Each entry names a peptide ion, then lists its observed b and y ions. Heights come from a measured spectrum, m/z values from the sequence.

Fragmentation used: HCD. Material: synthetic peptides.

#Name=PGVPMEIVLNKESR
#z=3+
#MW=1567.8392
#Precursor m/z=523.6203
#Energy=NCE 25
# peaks
(155.081 20%) "b2"
(254.150 21%) "b3"
(262.151 5%) "y2"
(373.711 3%) "y6^2+"
(391.194 2%) "y3"
(423.246 2%) "y7^2+"
(479.788 3%) "y8^2+"
(519.289 2%) "y4"
(544.309 2%) "y9^2+"
(609.829 3%) "y10^2+"
(611.286 6%) "b6"
(633.331 7%) "y5"
(654.355 3%) "b12^2+"
(658.356 100%) "y11^2+"
(707.890 8%) "y12^2+"
(724.370 5%) "b7"
(736.401 19%) "y13^2+"
(746.416 8%) "y6"
(823.438 3%) "b8"
(845.484 4%) "y7"
(958.568 2%) "y8"
(1087.611 1%) "y9"
END

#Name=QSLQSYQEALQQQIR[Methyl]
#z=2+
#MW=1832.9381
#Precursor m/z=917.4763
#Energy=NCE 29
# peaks
(189.135 26%) "y1"
(216.098 20%) "b2"
(302.219 11%) "y2"
(329.182 34%) "b3"
(430.277 16%) "y3"
(457.241 15%) "b4"
(544.273 7%) "b5"
(558.336 31%) "y4"
(686.394 59%) "y5"
(707.336 6%) "b6"
(753.389 3%) "y12^2+"
(799.478 49%) "y6"
(809.931 6%) "y13^2+"
(835.394 4%) "b7"
(870.516 75%) "y7"
(964.437 2%) "b8"
(999.558 74%) "y8"
(1035.474 2%) "b9"
(1127.617 92%) "y9"
(1290.680 61%) "y10"
(1377.712 100%) "y11"
(1505.771 32%) "y12"
(1618.855 6%) "y13"
(1645.818 2%) "b14"
END

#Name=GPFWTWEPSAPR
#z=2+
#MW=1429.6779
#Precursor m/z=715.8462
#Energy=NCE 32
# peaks
(155.081 50%) "b2"
(175.119 4%) "y1"
(272.172 11%) "y2"
(302.150 35%) "b3"
(343.209 3%) "y3"
(430.241 3%) "y4"
(488.229 12%) "b4"
(527.294 92%) "y5"
(565.275 1%) "y9^2+"
(589.277 7%) "b5"
(656.336 34%) "y6"
(687.336 2%) "y11^2+"
(775.356 2%) "b6"
(842.416 75%) "y7"
(943.463 100%) "y8"
(1129.542 45%) "y9"
(1276.611 17%) "y10"
END

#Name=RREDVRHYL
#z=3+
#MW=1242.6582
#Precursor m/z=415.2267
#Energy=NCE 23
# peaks
(132.102 5%) "y1"
(157.108 3%) "b2^2+"
(221.630 8%) "b3^2+"
(279.143 100%) "b4^2+"
(295.165 10%) "y2"
(344.200 22%) "y5^2+"
(406.728 24%) "b6^2+"
(432.224 6%) "y3"
(475.257 18%) "b7^2+"
(556.789 6%) "b8^2+"
(557.279 24%) "b4"
(588.325 5%) "y4"
(687.394 47%) "y5"
(802.421 6%) "y6"
(931.463 3%) "y7"
END

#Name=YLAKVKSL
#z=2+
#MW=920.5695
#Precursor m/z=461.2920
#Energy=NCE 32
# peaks
(132.102 11%) "y1"
(219.134 18%) "y2"
(277.155 37%) "b2"
(287.700 3%) "y5^2+"
(323.218 13%) "y6^2+"
(347.229 39%) "y3"
(348.192 6%) "b3"
(379.760 23%) "y7^2+"
(395.745 6%) "b7^2+"
(446.297 23%) "y4"
(476.287 4%) "b4"
(574.392 21%) "y5"
(575.355 15%) "b5"
(645.429 100%) "y6"
(703.450 3%) "b6"
(758.513 20%) "y7"
(790.482 3%) "b7"
END

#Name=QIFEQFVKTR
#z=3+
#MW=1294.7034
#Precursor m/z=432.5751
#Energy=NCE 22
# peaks
(242.150 3%) "b2"
(252.169 1%) "y4^2+"
(276.167 2%) "y2"
(325.703 4%) "y5^2+"
(389.732 17%) "y6^2+"
(404.262 6%) "y3"
(454.253 33%) "y7^2+"
(503.330 4%) "y4"
(527.788 100%) "y8^2+"
(584.330 5%) "y9^2+"
(650.398 4%) "y5"
(778.457 2%) "y6"
END

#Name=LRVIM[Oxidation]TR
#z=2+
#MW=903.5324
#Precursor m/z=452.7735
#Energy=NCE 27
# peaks
(175.119 100%) "y1"
(270.192 43%) "b2"
(276.167 14%) "y2"
(318.181 5%) "y5^2+"
(369.261 6%) "b3"
(482.345 34%) "b4"
(536.286 22%) "y4"
(629.380 29%) "b5"
(635.354 85%) "y5"
(730.428 22%) "b6"
END

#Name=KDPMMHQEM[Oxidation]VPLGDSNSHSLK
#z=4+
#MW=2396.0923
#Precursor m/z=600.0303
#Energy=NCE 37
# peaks
(147.113 20%) "y1"
(242.648 2%) "y4^2+"
(244.129 31%) "b2"
(260.197 6%) "y2"
(341.182 2%) "b3"
(343.185 4%) "y6^2+"
(347.229 20%) "y3"
(370.665 3%) "b6^2+"
(382.158 9%) "b9^3+"
(385.532 3%) "y11^3+"
(386.701 10%) "y7^2+"
(434.694 11%) "b7^2+"
(444.215 6%) "y8^2+"
(472.222 5%) "b4"
(472.725 7%) "y9^2+"
(484.288 17%) "y4"
(499.215 53%) "b8^2+"
(529.267 7%) "y10^2+"
(571.320 24%) "y5"
(572.733 100%) "b9^2+"
(577.794 26%) "y11^2+"
(603.263 8%) "b5"
(622.267 54%) "b10^2+"
(685.363 17%) "y6"
(740.322 17%) "b6"
(772.395 32%) "y7"
(868.380 5%) "b7"
(887.422 15%) "y8"
(944.443 91%) "y9"
(997.423 4%) "b8"
(1057.527 34%) "y10"
(1144.458 6%) "b9"
(1154.580 40%) "y11"
(1243.527 4%) "b10"
END

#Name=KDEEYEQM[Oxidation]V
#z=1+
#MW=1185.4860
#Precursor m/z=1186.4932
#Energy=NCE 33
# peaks
(118.086 3%) "y1"
(244.129 40%) "b2"
(265.122 34%) "y2"
(373.172 21%) "b3"
(393.180 23%) "y3"
(502.214 45%) "b4"
(522.223 4%) "y4"
(665.278 76%) "b5"
(685.286 12%) "y5"
(794.320 100%) "b6"
(922.379 76%) "b7"
(1069.414 11%) "b8"
END

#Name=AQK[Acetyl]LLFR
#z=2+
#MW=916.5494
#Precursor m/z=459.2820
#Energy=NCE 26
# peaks
(175.119 10%) "y1"
(200.103 31%) "b2"
(322.187 22%) "y2"
(359.734 11%) "y5^2+"
(370.208 28%) "b3"
(423.763 13%) "y6^2+"
(435.271 31%) "y3"
(483.293 6%) "b4"
(548.355 51%) "y4"
(596.377 2%) "b5"
(718.461 100%) "y5"
(846.520 2%) "y6"
END